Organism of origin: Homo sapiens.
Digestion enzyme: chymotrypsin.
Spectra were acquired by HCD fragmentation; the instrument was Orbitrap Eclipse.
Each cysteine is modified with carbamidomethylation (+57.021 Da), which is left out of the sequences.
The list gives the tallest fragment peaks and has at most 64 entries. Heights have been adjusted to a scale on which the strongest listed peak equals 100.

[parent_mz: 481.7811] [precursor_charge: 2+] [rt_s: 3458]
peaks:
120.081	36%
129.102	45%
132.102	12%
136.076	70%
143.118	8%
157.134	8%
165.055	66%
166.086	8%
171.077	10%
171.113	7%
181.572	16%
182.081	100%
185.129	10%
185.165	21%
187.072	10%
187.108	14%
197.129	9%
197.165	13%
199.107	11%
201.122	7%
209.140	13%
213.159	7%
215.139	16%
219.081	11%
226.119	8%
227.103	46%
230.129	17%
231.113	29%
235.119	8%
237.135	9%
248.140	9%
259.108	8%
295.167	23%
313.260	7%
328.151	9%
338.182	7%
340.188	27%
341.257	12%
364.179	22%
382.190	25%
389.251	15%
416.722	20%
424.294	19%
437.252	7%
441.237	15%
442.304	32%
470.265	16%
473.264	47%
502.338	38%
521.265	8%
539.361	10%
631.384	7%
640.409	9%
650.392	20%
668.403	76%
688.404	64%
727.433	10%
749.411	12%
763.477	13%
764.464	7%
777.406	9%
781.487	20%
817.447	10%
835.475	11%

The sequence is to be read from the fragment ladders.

Precursor: m/z 481.7811; charge: 2+; neutral mass: 961.548 Da.

y fragments, read from the C-terminus, starting with one water and one proton (19.018):
y1 182.081: +163.063 = Y
y2 295.167: +113.086 = L/I
y4 521.265: +226.098 = a gap that could be E + P
MH+ - last y ion: 441.29 = a stretch of undetermined residues

Reading the b ions from the N-terminus, with a proton (1.007) as the start:
b ion 341.257: +340.250 = a stretch of undetermined residues
b ion 442.304: +101.047 = T
b ion 539.361: +97.057 = P
b ion 668.403: +129.042 = E
b ion 781.487: +113.084 = L/I
From the last b ion to the whole peptide (MH+, less water): 163.06 = Y

So far the sequence reads <340.250>TPELY, with masses in place of the unread parts. L = Leu or Ile.

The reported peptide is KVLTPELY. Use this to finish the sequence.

340.250: KVL, 340.247 by calculation
Whole peptide: calculated 961.548 Da, measured 961.548.

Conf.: 99%
Ion assignments: immonium Y = 136.076; y1 = 182.081; y2 = 295.167; a3 = 313.260; int(TPE) = 328.151; int(PEL) = 340.188; b3 = 341.257; b4-H2O = 424.294; int(LTPE) = 441.237; b4 = 442.304; y4 = 521.265; b5 = 539.361; a6 = 640.409; b6-H2O = 650.392; b6 = 668.403; b7-H2O = 763.477; b7-NH3 = 764.464; b7 = 781.487